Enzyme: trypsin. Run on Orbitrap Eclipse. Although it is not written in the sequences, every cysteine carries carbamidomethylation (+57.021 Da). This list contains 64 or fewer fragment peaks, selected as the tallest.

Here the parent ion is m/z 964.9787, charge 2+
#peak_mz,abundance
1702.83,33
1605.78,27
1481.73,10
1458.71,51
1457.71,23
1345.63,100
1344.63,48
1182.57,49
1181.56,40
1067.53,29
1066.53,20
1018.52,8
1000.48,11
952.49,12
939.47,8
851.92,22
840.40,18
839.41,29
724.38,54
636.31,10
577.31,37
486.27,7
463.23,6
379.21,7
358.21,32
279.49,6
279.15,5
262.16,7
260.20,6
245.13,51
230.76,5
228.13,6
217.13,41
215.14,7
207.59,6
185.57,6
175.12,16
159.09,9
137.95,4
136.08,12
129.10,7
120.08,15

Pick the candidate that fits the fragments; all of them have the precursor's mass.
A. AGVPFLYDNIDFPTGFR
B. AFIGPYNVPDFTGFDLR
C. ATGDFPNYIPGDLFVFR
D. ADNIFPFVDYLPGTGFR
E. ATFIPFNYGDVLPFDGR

The answer is AGVPFLYDNIDFPTGFR, option A.

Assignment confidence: very high
Annotated peaks: y1+ = 175.12, y3+ = 379.21, y5+ = 577.31, y6+ = 724.38, y7+ = 839.41, y8+ = 952.49, y9+ = 1066.53, y10+ = 1181.56, y11+ = 1344.63, y12+ = 1457.71, b3+ = 228.13, y4-NH3+ = 463.23, internal PFL = 358.21, F immonium = 120.08, Y immonium = 136.08, y10+ M+1 = 1182.57